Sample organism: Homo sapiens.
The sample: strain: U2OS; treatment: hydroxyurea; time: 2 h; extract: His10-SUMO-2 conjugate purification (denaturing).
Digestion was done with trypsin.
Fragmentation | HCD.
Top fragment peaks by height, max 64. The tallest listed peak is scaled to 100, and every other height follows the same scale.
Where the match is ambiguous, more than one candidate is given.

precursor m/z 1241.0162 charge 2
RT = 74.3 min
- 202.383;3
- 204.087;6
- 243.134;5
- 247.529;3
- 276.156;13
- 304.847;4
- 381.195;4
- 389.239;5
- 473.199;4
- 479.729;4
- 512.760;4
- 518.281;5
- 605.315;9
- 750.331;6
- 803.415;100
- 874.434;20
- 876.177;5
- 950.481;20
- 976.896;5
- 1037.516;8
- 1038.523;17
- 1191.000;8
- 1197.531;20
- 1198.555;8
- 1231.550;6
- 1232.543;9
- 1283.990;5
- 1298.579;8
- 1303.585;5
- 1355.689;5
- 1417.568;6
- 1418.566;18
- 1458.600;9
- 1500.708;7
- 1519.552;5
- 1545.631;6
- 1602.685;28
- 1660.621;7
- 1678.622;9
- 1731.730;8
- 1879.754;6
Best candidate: LELSC(+57.02)M(+15.99)EGSC(+57.02)TC(+57.02)SFPTSELEK
How sure: 0.99
Modifications: carbamidomethylation on C5, oxidation on M6, carbamidomethylation on C10 and carbamidomethylation on C12; From protein: E3 ubiquitin-protein ligase RNF216 (RNF216, Q9NWF9); Residues: 555-575; Species: Homo sapiens; Measured neutral mass: 2480.018 Da; Residues the ladder does not order: L1-E2, L3-M6, G8-C10, P15-T16, E20-K21
Peak identities: 803.415 (y7) | 1602.685 (y14) | 1197.531 (y10) | 950.481 (y8) | 276.156 (y2) | 1678.622 (b14) | 605.315 (y5) | 1731.730 (y15) | 1298.579 (y11) | 1037.516 (y9) | 1660.621 (b14-18) | 389.239 (y3) | 243.134 (b2) | 518.281 (y4)